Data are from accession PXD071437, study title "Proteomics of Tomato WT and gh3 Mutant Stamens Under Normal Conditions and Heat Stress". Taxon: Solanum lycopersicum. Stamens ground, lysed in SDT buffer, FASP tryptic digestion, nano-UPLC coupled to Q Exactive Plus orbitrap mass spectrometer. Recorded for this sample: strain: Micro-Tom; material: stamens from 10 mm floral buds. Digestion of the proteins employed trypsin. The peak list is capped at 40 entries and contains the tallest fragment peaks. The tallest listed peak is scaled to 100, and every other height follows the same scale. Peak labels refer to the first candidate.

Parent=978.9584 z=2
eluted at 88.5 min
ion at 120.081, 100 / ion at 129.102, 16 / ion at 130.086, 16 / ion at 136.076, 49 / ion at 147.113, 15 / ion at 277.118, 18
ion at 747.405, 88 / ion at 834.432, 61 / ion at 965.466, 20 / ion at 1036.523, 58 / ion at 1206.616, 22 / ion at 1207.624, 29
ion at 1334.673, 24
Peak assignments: 147.11 = y(1) +K; 747.41 = y(7); 834.43 = y(8) +S; 965.47 = y(9) +M; 1036.52 = y(10) +A; 1206.62 = y(12) +GL; 1334.67 = y(14) +GA; 129.10 = y(1)-H2O; 130.09 = y(1)-NH3; 277.12 = int FE; 120.08 = imm. F; 1207.62 = y(12) M+1
Ranked matches:
1) GAFESMGAGLAMSPGDIAFK [good, 90%]
Modified residues: none
Monoisotopic mass: 1955.9121 Da
Error: -5.0 ppm
Backbone bonds with an ion: 7 of 19
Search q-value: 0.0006
Protein match: Metalloenzyme domain-containing protein (LOC101251587, A0A3Q7GRC6)
Residues: 84-103
Taxon: Solanum lycopersicum
Stretches of unproven order: G1-M6, G7-A8, G9-L10, P14-F19